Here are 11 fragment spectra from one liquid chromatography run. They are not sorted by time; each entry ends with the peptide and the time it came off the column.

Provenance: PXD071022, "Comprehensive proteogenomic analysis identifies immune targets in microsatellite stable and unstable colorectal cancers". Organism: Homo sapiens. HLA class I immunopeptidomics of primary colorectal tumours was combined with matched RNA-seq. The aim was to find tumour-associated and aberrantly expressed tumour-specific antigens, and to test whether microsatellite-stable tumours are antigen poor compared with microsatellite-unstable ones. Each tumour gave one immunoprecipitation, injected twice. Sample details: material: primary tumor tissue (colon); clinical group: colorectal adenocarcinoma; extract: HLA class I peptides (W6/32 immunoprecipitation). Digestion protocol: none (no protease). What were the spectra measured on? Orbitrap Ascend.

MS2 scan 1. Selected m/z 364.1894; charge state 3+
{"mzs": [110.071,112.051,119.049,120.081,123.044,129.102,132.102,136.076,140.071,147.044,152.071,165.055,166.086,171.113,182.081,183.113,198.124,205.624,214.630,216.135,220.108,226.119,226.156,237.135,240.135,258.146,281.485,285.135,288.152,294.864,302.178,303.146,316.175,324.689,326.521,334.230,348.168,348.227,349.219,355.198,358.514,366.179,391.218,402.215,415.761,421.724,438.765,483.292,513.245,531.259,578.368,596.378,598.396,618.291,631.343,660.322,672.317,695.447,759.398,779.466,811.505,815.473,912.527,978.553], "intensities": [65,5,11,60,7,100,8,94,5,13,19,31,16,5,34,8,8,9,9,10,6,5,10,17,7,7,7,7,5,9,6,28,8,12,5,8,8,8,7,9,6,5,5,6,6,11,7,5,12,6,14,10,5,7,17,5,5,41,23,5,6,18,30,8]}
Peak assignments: H immonium (110.071), F immonium (120.081), b2++ (129.102), y1 (166.086), y2-H2O (285.135), y2 (303.146), internal EVH-H2O (348.168), prec-NH3+++ (358.514), internal EVH (366.179), y3 (402.215), y4-H2O (513.245), y4 (531.259), y5 (618.291), b6-NH3 (672.317)
Likeliest peptide: KKSESEVHF
Match probability: 99%
Also possible: -
Elution time: 26.1 minutes

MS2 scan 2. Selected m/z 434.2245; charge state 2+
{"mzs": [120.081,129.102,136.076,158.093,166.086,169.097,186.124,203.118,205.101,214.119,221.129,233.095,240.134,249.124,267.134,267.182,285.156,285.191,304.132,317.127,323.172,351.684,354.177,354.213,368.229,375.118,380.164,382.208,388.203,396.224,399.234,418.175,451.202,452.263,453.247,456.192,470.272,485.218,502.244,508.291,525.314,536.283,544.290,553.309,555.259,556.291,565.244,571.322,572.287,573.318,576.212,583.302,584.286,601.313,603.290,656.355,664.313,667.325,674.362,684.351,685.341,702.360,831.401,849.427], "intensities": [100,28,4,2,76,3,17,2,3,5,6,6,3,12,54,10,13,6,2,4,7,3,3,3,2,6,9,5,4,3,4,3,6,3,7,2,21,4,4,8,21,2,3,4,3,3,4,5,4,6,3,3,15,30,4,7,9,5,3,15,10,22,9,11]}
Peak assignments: F immonium (120.081), y1 (166.086), b2-NH3 (169.097), b2 (186.124), internal MT-CO (205.101), internal VN (214.119), internal MT (233.095), y2-H2O (249.124), y2 (267.134), b3-H2O (267.182), internal VNA (285.156), b3 (285.191), internal AMT (304.132), internal NAM (317.127), b7++ (351.684), y3-H2O (380.164), b4-NH3 (382.208), b4 (399.234), internal NAMT (418.175), y4-H2O (451.202), b5-H2O (452.263), b5-NH3 (453.247), b5 (470.272), y5-H2O (565.244), a6 (573.318), b6-H2O (583.302), b6-NH3 (584.286), b6 (601.313), y6-H2O (664.313), a7 (674.362), b7-H2O (684.351), b7-NH3 (685.341), b7 (702.360)
Likeliest peptide: GKVNAMTF
Match probability: 99%
Also possible: -
Elution time: 54.5 minutes

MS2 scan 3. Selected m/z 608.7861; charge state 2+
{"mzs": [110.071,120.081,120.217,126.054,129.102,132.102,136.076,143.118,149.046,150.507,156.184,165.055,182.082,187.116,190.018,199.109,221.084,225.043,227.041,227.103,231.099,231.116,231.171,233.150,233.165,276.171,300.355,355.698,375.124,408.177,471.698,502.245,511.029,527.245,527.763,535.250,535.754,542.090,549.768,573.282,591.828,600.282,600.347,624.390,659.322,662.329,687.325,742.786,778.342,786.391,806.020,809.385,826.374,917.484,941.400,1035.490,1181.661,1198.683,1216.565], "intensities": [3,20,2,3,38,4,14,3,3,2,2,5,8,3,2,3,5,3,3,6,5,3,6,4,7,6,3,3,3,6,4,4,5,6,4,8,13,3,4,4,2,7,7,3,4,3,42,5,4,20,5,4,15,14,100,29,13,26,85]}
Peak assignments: F immonium (120.081), Y immonium (136.076), y1 (182.082), b2 (276.171), y3 (408.177), y8++ (535.250), b5 (662.329), y6 (826.374), y7 (941.400), b8 (1035.490), prec (1216.565)
Likeliest peptide: FKDDRFPEY
Match probability: 99%
Also possible: -
Elution time: 58.1 minutes

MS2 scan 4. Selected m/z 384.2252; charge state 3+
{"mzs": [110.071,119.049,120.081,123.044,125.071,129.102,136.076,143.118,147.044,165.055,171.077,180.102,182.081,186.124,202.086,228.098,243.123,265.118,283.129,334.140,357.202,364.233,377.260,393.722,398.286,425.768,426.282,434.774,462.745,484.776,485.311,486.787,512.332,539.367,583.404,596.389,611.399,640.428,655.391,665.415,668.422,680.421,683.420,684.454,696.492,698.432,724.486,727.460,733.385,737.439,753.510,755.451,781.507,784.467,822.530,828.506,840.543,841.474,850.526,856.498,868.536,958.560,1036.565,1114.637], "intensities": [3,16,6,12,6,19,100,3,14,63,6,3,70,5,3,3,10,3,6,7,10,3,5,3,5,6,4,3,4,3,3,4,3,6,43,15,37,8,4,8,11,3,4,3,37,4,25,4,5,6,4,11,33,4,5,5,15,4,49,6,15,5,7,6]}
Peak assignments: Y immonium (136.076), y1 (182.081), b2 (186.124), y2-H2O (265.118), y2 (283.129), b9-H2O++ (425.768), internal VRAV (426.282), b9++ (434.774), b5 (512.332), a6 (583.404), b6 (611.399), a7 (696.492), b7 (724.486), a8 (753.510), b8 (781.507), a9 (840.543), b9-H2O (850.526), b9 (868.536)
Likeliest peptide: GKVRAVIGSTY
Match probability: 99%
Also possible: -
Elution time: 41.6 minutes

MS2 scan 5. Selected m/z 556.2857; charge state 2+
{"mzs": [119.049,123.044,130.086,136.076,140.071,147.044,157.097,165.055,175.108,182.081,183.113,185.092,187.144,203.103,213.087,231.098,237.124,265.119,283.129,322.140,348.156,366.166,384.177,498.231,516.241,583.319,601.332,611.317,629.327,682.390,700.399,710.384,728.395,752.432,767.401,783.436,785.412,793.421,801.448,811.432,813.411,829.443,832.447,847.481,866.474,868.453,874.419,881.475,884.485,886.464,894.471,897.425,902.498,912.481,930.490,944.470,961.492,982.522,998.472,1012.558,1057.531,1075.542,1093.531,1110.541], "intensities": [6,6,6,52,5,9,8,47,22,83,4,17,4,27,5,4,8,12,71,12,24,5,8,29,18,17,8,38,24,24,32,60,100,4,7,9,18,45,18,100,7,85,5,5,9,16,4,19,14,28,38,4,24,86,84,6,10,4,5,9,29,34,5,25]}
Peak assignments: Y immonium (136.076), y1 (182.081), a2 (203.103), b2-H2O (213.087), b2 (231.098), y2-H2O (265.119), y2 (283.129), y3-H2O (366.166), y3 (384.177), b4-H2O (498.231), b4 (516.241), a5 (601.332), b5-H2O (611.317), b5 (629.327), a6 (700.399), b6-H2O (710.384), b6 (728.395), y6 (752.432), a7 (801.448), b7-H2O (811.432), b7 (829.443), y7 (881.475), a8 (902.498), b8-H2O (912.481), b8 (930.490), y8 (982.522)
Likeliest peptide: ETERIVTTY
Match probability: 99%
Also possible: -
Elution time: 46.5 minutes

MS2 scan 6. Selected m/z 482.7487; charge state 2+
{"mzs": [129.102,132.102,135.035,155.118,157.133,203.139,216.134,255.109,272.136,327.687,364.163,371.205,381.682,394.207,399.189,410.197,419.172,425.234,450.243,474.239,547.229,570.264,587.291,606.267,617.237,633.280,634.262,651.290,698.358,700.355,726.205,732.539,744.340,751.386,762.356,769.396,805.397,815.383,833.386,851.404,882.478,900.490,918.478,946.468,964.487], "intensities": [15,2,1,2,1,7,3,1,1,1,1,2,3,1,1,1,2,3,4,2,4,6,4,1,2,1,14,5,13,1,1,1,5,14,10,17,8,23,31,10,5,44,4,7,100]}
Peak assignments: y1 (132.102), y2 (203.139), b2-NH3 (255.109), b2 (272.136), b6++ (381.682), b3 (419.172), y7++ (425.234), prec-NH3++ (474.239), b4 (547.229), b5-CH4SO (570.264), a5 (606.267), b5-NH3 (617.237), b5 (634.262), b6-CH4SO (698.358), b6-H2O (744.340), b6 (762.356), b7-CH4SO (769.396), a7 (805.397), b7-H2O (815.383), b7 (833.386), prec (964.487)
Likeliest peptide: DRM(+15.99)QSKAL
Match probability: 99%
Also possible: -
Elution time: 12.4 minutes

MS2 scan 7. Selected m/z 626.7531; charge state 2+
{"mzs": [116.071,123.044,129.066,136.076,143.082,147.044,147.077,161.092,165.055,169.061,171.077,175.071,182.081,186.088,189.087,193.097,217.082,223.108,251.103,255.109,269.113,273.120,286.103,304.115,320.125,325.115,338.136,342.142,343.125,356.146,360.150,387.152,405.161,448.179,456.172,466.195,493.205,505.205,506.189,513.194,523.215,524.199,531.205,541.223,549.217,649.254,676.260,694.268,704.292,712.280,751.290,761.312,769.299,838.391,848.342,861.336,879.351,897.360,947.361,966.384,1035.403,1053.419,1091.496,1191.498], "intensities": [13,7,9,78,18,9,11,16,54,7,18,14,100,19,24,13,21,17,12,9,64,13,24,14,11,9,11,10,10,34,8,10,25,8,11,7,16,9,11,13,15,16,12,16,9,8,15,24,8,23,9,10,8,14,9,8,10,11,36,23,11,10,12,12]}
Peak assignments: Y immonium (136.076), internal SS-CO (147.077), a2 (161.092), b2-H2O (171.077), internal SS (175.071), y1 (182.081), internal GQ (186.088), b2 (189.087), internal TD (217.082), y2-H2O (251.103), internal GQS-H2O (255.109), y2 (269.113), internal GQS (273.120), b3-H2O (286.103), b3 (304.115), y3-H2O (338.136), y3 (356.146), internal GQSS (360.150), b4-H2O (387.152), b4 (405.161), y4-H2O (466.195), y5-H2O (523.215), y5-NH3 (524.199), b6-H2O (531.205), y5 (541.223), b6 (549.217), b7-H2O (694.268), y6 (704.292), b7 (712.280), b8-H2O (751.290), y7 (761.312), b8 (769.299), y8 (848.342), b9-H2O (879.351), b9 (897.360), b10-H2O (966.384), b11-H2O (1053.419)
Likeliest peptide: STDTSGYGQSSY
Match probability: 99%
Also possible: -
Elution time: 37.2 minutes

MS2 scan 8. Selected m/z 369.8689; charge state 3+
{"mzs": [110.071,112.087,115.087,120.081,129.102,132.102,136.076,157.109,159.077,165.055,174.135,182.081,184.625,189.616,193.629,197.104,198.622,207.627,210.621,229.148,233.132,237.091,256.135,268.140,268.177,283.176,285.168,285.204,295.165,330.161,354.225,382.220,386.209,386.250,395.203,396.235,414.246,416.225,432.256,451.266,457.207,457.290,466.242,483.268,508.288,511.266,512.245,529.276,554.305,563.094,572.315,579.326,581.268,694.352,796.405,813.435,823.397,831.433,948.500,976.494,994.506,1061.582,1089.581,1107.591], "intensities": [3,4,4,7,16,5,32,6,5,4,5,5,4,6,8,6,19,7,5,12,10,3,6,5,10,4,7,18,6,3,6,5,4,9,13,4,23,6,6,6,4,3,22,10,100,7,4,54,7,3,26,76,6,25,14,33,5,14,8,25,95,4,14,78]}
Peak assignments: R-NH3 immonium (112.087), y1 (132.102), Y immonium (136.076), b3-H2O++ (198.622), b3++ (207.627), b4-H2O++ (256.135), b2-NH3 (268.177), internal AGR (285.168), b2 (285.204), y2 (295.165), a3 (386.250), b3-H2O (396.235), b3 (414.246), y3 (451.266), y4 (508.288), b4-H2O (511.266), b4-NH3 (512.245), b4 (529.276), y5 (579.326), y6 (694.352), b7-NH3 (796.405), b7 (813.435), y7 (823.397), a8 (948.500), b8 (976.494), prec (1107.591)
Likeliest peptide: RKEDAGRYL
Match probability: 99%
Also possible: -
Elution time: 26.5 minutes

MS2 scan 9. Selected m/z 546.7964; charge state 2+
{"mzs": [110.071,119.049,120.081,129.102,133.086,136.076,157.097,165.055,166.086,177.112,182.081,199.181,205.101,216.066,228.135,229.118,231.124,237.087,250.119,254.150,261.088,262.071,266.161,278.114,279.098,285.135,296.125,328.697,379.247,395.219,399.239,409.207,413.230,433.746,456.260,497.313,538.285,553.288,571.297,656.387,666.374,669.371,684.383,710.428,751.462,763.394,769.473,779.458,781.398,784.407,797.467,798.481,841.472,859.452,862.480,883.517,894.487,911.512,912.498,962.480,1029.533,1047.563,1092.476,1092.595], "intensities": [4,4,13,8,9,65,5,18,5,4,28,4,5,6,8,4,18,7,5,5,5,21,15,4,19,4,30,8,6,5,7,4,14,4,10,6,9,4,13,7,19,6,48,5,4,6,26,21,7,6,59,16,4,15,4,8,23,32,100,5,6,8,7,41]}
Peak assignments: H immonium (110.071), F immonium (120.081), Y immonium (136.076), y1 (182.081), internal LN (228.135), b2 (266.161), y2-H2O (278.114), y2-NH3 (279.098), internal HF (285.135), y2 (296.125), b3-H2O (395.219), b7++ (399.239), y3 (409.207), b3 (413.230), b8++ (456.260), prec-NH3++ (538.285), b5-H2O (553.288), b5 (571.297), a6 (656.387), b6-H2O (666.374), b6 (684.383), a7 (769.473), b7-H2O (779.458), b7 (797.467), a8 (883.517), b8-NH3 (894.487), b8 (911.512)
Likeliest peptide: KHFGTILNY
Match probability: 99%
Also possible: -
Elution time: 66.5 minutes

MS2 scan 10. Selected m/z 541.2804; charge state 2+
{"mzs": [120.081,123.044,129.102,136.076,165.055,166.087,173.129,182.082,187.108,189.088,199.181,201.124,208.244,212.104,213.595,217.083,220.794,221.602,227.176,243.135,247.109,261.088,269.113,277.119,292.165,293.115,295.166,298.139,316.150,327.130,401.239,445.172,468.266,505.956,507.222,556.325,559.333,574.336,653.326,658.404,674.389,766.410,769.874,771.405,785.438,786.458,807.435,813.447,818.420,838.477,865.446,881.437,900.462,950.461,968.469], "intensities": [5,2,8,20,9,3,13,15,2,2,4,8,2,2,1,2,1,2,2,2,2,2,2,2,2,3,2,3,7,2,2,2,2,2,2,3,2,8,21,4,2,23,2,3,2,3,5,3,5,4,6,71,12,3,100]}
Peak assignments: Y immonium (136.076), a2 (173.129), y1 (182.082), internal LI-CO (199.181), b2 (201.124), internal LI (227.176), y2 (269.113), b3-H2O (298.139), b3 (316.150), y5 (653.326), y6 (766.410), b7 (813.447), y7 (881.437), y8-H2O (950.461), y8 (968.469)
Likeliest peptide: ISDLIRDSY
Match probability: 99%
Also possible: -
Elution time: 65.4 minutes

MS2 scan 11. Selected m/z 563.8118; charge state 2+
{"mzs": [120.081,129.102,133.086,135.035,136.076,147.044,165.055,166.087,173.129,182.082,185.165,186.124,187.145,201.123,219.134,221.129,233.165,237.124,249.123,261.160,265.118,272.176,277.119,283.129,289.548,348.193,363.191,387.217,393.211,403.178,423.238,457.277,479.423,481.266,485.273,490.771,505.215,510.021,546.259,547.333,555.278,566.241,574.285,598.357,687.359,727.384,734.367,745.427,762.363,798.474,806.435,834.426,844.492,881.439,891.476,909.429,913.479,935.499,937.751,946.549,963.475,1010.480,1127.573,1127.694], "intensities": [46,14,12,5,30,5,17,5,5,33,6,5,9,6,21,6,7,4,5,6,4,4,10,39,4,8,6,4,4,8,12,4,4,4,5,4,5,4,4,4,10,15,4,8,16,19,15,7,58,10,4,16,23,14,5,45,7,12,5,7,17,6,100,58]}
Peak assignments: F immonium (120.081), Y immonium (136.076), y1 (182.082), b2 (186.124), y2-H2O (265.118), y2 (283.129), internal FVT (348.193), a5 (457.277), b5 (485.273), b6 (598.357), b7 (745.427), b8 (844.492)
Likeliest peptide: GKEGILFVTY
Match probability: 99%
Also possible: -
Elution time: 94.1 minutes